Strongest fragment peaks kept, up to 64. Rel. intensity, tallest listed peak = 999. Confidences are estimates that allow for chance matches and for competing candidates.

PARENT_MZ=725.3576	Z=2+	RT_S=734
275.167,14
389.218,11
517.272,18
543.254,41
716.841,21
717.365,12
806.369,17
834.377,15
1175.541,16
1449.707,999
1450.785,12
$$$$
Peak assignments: [(275.167, "y3"), (389.218, "y4"), (517.272, "y6"), (543.254, "b5"), (834.377, "b7"), (1175.541, "b11"), (716.841, "precursor-17^2"), (1449.707, "precursor")]
Proposed peptide: RVGDDQYVGANAGK [90%]
Mass error: -0.1 ppm
Cleavages seen: 5 of 13
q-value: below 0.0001
From protein: TonB-dependent receptor (Fjoh_0423, A5FMW0)
Species: Flavobacterium johnsoniae
Observed mass: 1448.701 Da

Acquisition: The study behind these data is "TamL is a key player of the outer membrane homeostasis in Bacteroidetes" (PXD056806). This sample is of Flavobacterium johnsoniae origin. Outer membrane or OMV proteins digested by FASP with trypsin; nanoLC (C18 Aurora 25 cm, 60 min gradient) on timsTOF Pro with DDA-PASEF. The sample: medium: CYE medium. Protein cleavage by trypsin. Analysis was carried out on timsTOF Pro.